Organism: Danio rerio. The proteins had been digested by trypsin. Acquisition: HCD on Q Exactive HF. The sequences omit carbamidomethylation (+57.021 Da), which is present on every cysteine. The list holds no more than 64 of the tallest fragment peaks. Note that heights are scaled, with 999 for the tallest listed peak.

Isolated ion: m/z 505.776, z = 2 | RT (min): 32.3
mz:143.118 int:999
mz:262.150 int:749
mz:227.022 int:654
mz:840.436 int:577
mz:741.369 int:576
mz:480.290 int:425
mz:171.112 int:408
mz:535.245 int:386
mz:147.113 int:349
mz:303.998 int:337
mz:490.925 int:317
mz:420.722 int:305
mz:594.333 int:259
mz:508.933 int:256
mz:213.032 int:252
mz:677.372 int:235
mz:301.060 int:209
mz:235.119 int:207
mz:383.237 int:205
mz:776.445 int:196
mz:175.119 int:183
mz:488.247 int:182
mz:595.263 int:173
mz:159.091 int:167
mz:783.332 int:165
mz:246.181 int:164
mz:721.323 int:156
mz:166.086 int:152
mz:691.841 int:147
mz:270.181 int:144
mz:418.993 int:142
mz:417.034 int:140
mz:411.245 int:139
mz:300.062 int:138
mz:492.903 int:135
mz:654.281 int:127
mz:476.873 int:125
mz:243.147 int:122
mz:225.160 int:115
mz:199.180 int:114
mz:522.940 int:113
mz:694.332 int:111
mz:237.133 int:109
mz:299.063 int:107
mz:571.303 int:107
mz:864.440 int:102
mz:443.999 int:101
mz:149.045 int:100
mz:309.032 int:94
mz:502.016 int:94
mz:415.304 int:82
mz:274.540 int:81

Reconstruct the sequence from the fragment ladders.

Neutral mass 1009.537 Da (precursor m/z 505.776, 2+).

y series, C-terminal residue first, counted from water plus a proton (19.018):
y1 147.113: +128.095 = K
y2 246.181: +99.068 = V
y3 383.237: +137.056 = H
y4 480.290: +97.053 = P
y5 594.333: +114.043 = N
y6 741.369: +147.036 = M(+15.99)
y7 840.436: +99.067 = V
From the final y ion to the whole peptide (MH+): 170.11 = tentatively A + V, or G + L/I, order unknown

b series read N-terminus first; origin at a proton (1.007):
b2 171.112: +170.105 = tentatively A + V, or G + L/I, order unknown
b3 270.181: +99.069 = V
b? 864.440: +594.259 = a gap, left open
How far from the last b ion to MH+ minus water? 128.09 = K

Sequence with mass gaps: (170.105 Da)VM[+15.9949]NPHVK.

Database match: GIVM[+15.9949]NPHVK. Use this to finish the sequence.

GI weighs 170.106, for the gap of 170.105.
Whole peptide: calculated 1009.538 Da, measured 1009.537.

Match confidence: secure
Matched peaks:
m/z 143.118: a2
m/z 147.113: y1
m/z 171.112: b2
m/z 246.181: y2
m/z 270.181: b3
m/z 383.237: y3
m/z 420.722: y7++
m/z 480.290: y4
m/z 594.333: y5
m/z 677.372: y6-CH4SO
m/z 741.369: y6
m/z 840.436: y7
m/z 864.440: b8